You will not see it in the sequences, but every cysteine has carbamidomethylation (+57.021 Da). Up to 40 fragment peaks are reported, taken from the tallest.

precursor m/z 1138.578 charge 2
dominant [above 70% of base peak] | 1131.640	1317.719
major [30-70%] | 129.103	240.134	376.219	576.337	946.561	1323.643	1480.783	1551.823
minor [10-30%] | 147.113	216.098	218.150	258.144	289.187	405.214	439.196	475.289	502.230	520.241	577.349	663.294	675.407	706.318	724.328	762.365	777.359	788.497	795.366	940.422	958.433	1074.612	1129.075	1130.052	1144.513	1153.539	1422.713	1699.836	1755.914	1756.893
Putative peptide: TNLTGGPNVVGLYDIVQDADSK, probability 90%
Modifications: none; Formula: C98H158N26O36; Matched intensity: 17%; Cleavages seen: 7 of 21; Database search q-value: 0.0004; Protein: Casein kinase II subunit alpha' (CKA2, P19454); Protein positions: 97-118; Protein's organism: Saccharomyces cerevisiae; Peptide ends: one end was not made by the enzyme
Ion assignments: 147.113 = y1+, 663.294 = y6+, 762.365 = y7+, 1153.539 = y10+, 1323.643 = y12+, 1422.713 = y13+, 216.098 = b2+, 129.103 = y1-H2O+, 1130.052 = precursor-NH3++

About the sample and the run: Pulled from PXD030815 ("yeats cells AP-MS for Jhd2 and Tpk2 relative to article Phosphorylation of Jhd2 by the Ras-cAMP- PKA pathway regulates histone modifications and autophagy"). Organism of origin: Saccharomyces cerevisiae. Conditions of this sample: material: affinity-purified protein complexes from cell lysate; medium: YPD rich medium; time: grown to OD600 1.0; extract: anti-FLAG or IgG bead affinity purification, on-bead trypsin digest. Protease for the digest: trypsin. Fragmentation: HCD; instrument: Q Exactive HF.